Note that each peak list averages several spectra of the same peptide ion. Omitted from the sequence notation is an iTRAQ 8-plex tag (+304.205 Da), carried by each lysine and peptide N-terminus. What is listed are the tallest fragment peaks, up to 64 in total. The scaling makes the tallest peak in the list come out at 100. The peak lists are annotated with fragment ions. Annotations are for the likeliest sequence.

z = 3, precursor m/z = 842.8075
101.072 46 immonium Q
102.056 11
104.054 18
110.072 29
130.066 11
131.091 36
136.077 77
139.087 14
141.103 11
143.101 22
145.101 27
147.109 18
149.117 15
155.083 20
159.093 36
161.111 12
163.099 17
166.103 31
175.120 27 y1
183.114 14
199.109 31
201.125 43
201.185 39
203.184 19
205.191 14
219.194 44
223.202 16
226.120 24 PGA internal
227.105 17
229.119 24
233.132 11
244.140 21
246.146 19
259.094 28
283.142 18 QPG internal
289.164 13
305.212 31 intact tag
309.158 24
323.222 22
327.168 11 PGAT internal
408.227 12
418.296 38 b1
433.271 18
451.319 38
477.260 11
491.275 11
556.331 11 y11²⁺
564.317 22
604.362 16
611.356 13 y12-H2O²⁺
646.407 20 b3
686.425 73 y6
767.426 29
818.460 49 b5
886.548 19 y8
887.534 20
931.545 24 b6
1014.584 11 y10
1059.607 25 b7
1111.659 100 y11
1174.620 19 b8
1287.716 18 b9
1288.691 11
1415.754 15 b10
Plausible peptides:
* IDIGDLQN(+0.98)LQPGATVPVTLTR (0.99)
Chemical formula: C104[13C]7H188N29[15N]O36; Calculated mass: 2525.4008 Da; Bond coverage: 12 of 20; Stretches of unproven order: D2-I3, G4-D5, G12-A13, T14-V15, P16-T20

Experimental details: Sample organism: Escherichia coli. The method of fragmentation was HCD.